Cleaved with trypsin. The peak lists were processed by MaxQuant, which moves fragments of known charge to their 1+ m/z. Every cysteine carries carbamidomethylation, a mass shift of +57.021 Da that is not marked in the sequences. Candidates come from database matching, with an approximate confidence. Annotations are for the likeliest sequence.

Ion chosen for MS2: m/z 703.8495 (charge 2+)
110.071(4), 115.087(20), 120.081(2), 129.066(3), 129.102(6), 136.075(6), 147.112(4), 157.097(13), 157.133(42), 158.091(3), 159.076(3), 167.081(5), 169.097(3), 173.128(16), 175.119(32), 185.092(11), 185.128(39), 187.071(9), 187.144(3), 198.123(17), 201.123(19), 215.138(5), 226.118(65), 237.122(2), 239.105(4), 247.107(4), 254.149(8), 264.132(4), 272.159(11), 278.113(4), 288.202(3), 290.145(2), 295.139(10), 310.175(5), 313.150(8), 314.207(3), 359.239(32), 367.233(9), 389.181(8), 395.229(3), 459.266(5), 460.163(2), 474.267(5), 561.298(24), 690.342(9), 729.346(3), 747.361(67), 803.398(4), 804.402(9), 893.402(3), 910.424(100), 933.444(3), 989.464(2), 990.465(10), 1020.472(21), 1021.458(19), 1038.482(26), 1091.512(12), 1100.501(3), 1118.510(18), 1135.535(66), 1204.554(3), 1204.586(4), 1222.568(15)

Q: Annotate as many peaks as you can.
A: 175.119: y1, 288.202: y2, 359.239: y3, 474.267: y4, 561.298: y5, 690.342: y6, 747.361: y7, 910.424: y8, 1038.482: y9, 1135.535: y10, 1222.568: y11, 185.128: b2, 272.159: b3, 158.091: y1-NH3, 729.346: y7-H2O, 893.402: y8-NH3, 1020.472: y9-H2O, 1021.458: y9-NH3, 1118.510: y10-NH3, 1204.554: y11-H2O, 254.149: b3-H2O, 157.133: a2, 157.097: internal SP-CO, 159.076: internal GE-CO, 167.081: internal SP-H2O, 173.128: internal LS-CO, 185.092: internal SP, 187.071: internal GE, 198.123: internal PQ-CO, 201.123: internal LS, 226.118: internal PQ, 295.139: internal SPQ-H2O, 313.150: internal SPQ, 389.181: internal PQY, 136.075: imm(Y)

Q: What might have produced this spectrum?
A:
1. ALSPQYGESDAIR | very strong

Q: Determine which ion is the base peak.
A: m/z 910.424 is due to y8, that is, the last 8 residues (YGESDAIR), charge 1+.

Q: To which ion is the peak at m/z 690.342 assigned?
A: The annotation at m/z 690.342 is y6, which stands for the last 6 residues (ESDAIR), charge 1+.

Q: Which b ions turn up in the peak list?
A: b2 and b3.

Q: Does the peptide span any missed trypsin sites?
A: Count: 0.